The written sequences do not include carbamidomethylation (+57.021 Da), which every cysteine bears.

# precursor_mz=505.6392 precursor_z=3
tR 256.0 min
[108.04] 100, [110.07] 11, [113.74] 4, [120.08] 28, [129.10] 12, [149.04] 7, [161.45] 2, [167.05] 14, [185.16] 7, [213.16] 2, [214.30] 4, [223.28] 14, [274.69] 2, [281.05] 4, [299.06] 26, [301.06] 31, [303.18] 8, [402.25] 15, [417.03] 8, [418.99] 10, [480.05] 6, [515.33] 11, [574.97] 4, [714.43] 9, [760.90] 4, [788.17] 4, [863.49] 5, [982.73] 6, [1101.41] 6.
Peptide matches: {"VISALFGLAQIVAGR": 0.90}
PTMs: none
Explained intensity: 22%
Interpreted peaks: 303.18 y3, 402.25 y4, 515.33 y5, 714.43 y7, 213.16 b2, 185.16 a2, 120.08 imm(F)

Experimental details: The analysed material came from Pseudomonas putida KT2440. Sample conditions: strain: PaW85 (KT2440 isogenic); material: whole cells; genotype: rluA deletion; medium: M9 glucose + casamino acids; time: mid-log phase. Proteins were subjected to digestion with trypsin. Source instrument: LTQ Orbitrap XL.